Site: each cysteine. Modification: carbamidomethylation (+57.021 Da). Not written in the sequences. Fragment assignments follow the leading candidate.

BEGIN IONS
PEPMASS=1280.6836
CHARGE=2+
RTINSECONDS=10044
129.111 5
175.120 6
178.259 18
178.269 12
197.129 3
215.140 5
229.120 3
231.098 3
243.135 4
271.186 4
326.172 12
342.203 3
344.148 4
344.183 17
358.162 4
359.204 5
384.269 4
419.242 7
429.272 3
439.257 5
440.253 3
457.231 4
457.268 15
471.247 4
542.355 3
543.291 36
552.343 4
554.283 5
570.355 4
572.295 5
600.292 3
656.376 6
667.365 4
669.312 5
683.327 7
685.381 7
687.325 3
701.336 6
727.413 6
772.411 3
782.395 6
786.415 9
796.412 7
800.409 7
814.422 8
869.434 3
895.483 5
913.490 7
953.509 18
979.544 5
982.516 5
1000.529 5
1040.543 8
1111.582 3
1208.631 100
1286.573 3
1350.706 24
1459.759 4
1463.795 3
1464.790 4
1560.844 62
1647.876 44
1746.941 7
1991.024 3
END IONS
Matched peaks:
175.12: y1+ +R
359.20: y3+ +PS
543.29: y5+ +PS
656.38: y6+ +L
727.41: y7+ +A
953.51: y9+ +PE
1040.54: y10+ +S
1111.58: y11+ +A
1208.63: y12+ +P
1350.71: y14+ +AA
1463.80: y15+ +I
1560.84: y16+ +P
1647.88: y17+ +S
1746.94: y18+ +V
1991.02: y20+ +DE
215.14: b2+ +LT
344.18: b3+ +E
457.27: b4+ +L
570.36: b5+ +L
685.38: b6+ +D
814.42: b7+ +E
913.49: b8+ +V
1000.53: b9+ +S
772.41: y16-NH3++
197.13: b2-H2O+
326.17: b3-H2O+
439.26: b4-H2O+
552.34: b5-H2O+
667.37: b6-H2O+
796.41: b7-H2O+
895.48: b8-H2O+
982.52: b9-H2O+
429.27: a4+
542.36: a5+
229.12: int(LD)
231.10: int(TE)
243.14: int(EL)
342.20: int(LLD)
344.15: int(DEV)
358.16: int(LDE)
457.23: int(LDEV)
471.25: int(ELLD)
1464.79: y15+ isotope
Top candidate: LTELLDEVSPIAAPASPEALPSPSR
Match confidence: 0.99
PTMs: none
Molecular formula: C113H186N28O39
Monoisotopic mass: 2559.3432 Da
Bonds covered: 19 of 24
Protein: Probable multidrug ABC transporter, ATP-binding protein (RHE_CH03507, Q2K4H3)
Protein positions: 298-322
Protein's organism: Rhizobium etli
Neutral mass: 2559.353 Da

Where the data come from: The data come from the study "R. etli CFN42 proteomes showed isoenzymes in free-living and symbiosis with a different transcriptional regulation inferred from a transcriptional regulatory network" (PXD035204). Derived from Rhizobium etli CFN 42. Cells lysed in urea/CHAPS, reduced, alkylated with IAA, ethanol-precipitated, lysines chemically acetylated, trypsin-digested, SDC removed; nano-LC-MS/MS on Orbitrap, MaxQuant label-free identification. Conditions of this sample: strain: CFN42; material: bacteroids from root nodules; setting: symbiosis with Phaseolus vulgaris; time: 18 days post-inoculation. Protease used: trypsin. Measured on LTQ (HCD).